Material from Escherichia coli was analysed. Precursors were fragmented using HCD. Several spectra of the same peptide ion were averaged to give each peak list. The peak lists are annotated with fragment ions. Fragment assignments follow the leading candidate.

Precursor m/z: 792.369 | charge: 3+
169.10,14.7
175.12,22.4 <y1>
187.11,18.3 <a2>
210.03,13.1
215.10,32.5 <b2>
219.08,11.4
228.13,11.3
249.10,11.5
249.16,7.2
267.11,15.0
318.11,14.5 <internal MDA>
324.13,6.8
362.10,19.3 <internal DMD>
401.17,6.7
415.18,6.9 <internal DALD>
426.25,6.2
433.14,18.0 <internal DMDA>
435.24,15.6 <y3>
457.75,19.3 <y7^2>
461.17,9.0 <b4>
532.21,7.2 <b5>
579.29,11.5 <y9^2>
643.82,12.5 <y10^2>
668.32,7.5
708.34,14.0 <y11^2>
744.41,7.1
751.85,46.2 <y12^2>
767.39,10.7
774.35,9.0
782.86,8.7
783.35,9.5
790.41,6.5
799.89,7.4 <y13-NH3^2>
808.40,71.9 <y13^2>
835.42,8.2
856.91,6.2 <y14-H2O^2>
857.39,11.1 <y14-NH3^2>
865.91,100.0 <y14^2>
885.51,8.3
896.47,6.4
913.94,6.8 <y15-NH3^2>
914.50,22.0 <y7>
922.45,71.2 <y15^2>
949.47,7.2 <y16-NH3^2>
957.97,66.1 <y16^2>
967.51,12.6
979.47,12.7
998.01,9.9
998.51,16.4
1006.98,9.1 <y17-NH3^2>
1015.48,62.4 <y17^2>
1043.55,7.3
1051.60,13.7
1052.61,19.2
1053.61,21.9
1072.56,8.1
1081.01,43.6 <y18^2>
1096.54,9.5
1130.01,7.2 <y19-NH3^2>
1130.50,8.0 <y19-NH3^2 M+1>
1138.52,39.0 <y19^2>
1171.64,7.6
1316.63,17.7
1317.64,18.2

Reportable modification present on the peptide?
No, there is none to report.

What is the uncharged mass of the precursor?
Neutral mass: 2374.085 Da; formula: (m/z − 1.00728) × 3.

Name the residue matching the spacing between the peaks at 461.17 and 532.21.
The difference is 71.04, which corresponds to alanine (A), residue mass 71.04.

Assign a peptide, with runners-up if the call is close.
#1 VDMDALDLSEEQDVSHRPYR - 99%

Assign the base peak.
m/z 865.91 is y14^2: the last 14 residues (DLSEEQDVSHRPYR), charge 2+.